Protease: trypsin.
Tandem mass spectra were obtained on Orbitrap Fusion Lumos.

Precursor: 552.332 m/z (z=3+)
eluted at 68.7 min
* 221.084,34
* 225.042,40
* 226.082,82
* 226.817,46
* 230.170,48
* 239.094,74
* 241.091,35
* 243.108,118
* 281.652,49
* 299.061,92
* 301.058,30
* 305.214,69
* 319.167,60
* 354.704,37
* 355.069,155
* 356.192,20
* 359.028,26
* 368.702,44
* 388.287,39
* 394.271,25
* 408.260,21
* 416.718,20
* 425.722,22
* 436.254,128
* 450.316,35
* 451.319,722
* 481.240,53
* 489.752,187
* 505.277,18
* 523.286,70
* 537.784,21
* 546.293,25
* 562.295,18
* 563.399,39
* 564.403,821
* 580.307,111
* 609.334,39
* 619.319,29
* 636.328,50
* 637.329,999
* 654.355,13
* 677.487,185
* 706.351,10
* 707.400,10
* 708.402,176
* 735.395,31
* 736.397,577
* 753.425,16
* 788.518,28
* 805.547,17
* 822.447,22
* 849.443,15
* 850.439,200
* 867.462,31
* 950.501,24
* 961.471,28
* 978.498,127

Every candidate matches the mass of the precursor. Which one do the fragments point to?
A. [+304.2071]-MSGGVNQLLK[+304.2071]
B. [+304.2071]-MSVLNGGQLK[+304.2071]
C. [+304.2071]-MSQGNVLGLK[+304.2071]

Candidate A: [+304.2071]-MSGGVNQLLK[+304.2071].

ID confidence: high, 99%
Assigned peaks: 451.32 -> y1 +K[+304.2071]; 564.40 -> y2 +L; 677.49 -> y3 +L; 805.55 -> y4 +Q; 436.25 -> b1 +[+304.2071]-M; 523.29 -> b2 +S; 580.31 -> b3 +G; 637.33 -> b4 +G; 736.40 -> b5 +V; 850.44 -> b6 +N; 978.50 -> b7 +Q; 788.52 -> y4-NH3; 505.28 -> b2-H2O; 562.30 -> b3-H2O; 619.32 -> b4-H2O; 961.47 -> b7-NH3; 408.26 -> a1; 609.33 -> a4; 708.40 -> a5; 822.45 -> a6; 950.50 -> a7; 243.11 -> internal NQ; 356.19 -> internal NQL; 305.21 -> cleaved tag